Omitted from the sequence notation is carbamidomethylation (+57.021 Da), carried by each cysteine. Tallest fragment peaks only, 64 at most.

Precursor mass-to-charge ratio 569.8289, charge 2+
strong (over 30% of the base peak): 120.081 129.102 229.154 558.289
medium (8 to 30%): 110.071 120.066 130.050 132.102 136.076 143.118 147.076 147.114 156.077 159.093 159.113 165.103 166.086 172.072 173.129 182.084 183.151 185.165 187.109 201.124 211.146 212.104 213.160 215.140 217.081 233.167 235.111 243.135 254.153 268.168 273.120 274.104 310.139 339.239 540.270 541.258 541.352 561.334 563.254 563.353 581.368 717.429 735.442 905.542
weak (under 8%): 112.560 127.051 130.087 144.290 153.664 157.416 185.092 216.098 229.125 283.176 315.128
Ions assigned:
y1	120.066
y6	558.289
b2	243.135
b5	581.368
b7	735.442
b9	905.542
y2-18	216.098
y2-17	217.081
y3-18	273.120
y3-17	274.104
y6-17	541.258
b5-18	563.353
b7-18	717.429
a2	215.140
int IPG	268.168
int LKP	339.239
Best candidate: ELKPIPGIGNT
Confidence: 99%
Other candidates: -
Explained intensity: 27%; Bonds covered: 5 of 10; Source protein: Cytochrome P450 4V2 (cyp4v2a, A0JMQ6); Organism: Danio rerio; Neutral mass: 1137.643 Da

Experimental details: The sample was prepared from Danio rerio. Sample conditions: material: gut; genotype: wild type. Digestion protease: trypsin. Measured on Orbitrap Exploris 480 (HCD).